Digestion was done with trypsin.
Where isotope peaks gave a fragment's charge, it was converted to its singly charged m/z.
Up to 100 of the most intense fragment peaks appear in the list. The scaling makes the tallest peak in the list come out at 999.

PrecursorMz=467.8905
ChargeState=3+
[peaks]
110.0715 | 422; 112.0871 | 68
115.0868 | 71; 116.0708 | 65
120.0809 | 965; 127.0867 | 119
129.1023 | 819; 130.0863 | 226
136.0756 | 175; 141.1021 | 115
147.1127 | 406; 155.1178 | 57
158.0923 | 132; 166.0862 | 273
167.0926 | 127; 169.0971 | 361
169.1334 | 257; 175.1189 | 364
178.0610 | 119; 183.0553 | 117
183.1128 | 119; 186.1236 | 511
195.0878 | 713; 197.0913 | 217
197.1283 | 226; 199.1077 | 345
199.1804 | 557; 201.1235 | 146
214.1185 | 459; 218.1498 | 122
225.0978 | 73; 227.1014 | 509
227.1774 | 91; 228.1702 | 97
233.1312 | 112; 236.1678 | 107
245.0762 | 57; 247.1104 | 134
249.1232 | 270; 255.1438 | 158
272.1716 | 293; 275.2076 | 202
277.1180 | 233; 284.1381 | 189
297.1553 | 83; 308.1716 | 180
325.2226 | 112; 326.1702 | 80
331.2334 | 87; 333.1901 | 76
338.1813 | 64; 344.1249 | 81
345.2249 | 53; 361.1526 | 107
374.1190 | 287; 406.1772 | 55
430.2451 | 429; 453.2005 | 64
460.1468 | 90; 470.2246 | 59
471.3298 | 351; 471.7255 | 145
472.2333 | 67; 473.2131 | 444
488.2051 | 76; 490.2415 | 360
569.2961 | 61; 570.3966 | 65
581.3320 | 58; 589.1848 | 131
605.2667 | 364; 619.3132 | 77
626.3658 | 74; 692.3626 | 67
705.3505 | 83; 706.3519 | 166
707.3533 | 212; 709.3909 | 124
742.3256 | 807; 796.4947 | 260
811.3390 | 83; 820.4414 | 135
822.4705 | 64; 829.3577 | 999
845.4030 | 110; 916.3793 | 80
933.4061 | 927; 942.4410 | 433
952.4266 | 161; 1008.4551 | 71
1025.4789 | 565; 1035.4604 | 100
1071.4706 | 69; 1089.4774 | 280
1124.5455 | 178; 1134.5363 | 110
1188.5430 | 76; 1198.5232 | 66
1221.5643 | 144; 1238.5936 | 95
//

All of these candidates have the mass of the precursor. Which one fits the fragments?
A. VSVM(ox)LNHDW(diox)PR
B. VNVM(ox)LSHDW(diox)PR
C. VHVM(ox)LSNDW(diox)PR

The answer is B.

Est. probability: 90%
Marked peaks:
imm(H) 110.0715
imm(R-NH3) 112.0871
y1-NH3 158.0923
y1 175.1189
a2 186.1236
b2-NH3 197.0913
b2 214.1185
y2-NH3 255.1438
y2 272.1716
internal LSH 338.1813
internal NVM(ox) 361.1526
y6-H2O++ 406.1772
y7++ 471.7255
y3-H2O 472.2333
y3-NH3 473.2131
y3 490.2415
y4 605.2667
y5 742.3256
y6 829.3577
y7 942.4410
y8-CH4SO 1025.4789
y8-H2O 1071.4706
y8 1089.4774
y9-CH4SO 1124.5455
y9 1188.5430
y10-CH4SO 1238.5936